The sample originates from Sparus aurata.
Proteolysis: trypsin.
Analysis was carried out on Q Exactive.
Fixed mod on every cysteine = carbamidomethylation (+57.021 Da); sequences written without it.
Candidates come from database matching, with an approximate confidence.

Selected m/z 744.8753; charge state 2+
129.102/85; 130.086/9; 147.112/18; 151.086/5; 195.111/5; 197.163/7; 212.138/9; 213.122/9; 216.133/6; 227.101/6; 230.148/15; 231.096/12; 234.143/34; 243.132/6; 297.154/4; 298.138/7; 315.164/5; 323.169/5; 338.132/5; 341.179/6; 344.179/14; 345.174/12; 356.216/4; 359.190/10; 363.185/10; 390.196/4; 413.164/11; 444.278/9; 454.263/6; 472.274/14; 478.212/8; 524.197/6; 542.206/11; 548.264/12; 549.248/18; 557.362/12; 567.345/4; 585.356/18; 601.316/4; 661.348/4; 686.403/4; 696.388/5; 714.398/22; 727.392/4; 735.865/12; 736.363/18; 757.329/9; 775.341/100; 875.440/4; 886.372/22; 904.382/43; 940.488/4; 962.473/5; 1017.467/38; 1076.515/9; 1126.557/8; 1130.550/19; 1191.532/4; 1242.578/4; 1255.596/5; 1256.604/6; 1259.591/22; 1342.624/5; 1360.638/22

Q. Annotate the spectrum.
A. 147.112 is y1 +K | 234.143 is y2 +S | 363.185 is y3 +E | 478.212 is y4 +D | 549.248 is y5 +A | 775.341 is y7 +PE | 904.382 is y8 +E | 1017.467 is y9 +I | 1130.550 is y10 +L | 1259.591 is y11 +E | 1360.638 is y12 +T | 230.148 is b2 +KT | 359.190 is b3 +E | 472.274 is b4 +L | 585.356 is b5 +I | 714.398 is b6 +E | 940.488 is b8 +PE | 1126.557 is b10 +AD | 1255.596 is b11 +E | 1342.624 is b12 +S | 129.102 is y1-H2O | 130.086 is y1-NH3 | 216.133 is y2-H2O | 345.174 is y3-H2O | 757.329 is y7-H2O | 886.372 is y8-H2O | 212.138 is b2-H2O | 213.122 is b2-NH3 | 341.179 is b3-H2O | 454.263 is b4-H2O | 567.345 is b5-H2O | 696.388 is b6-H2O | 444.278 is a4 | 557.362 is a5 | 686.403 is a6 | 735.865 is prec-H2O++ | 736.363 is prec-NH3++ | 227.101 is internal EP | 231.096 is internal TE | 243.132 is internal EL | 298.138 is internal PEA | 344.179 is internal TEL | 356.216 is internal ELI | 413.164 is internal PEAD | 542.206 is internal PEADE | 1256.604 is b11 13C

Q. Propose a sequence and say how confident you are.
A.
#1 KTELIEPEADESK (high)

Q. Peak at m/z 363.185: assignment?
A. m/z 363.185: y3, the last 3 residues (ESK), charge 1+.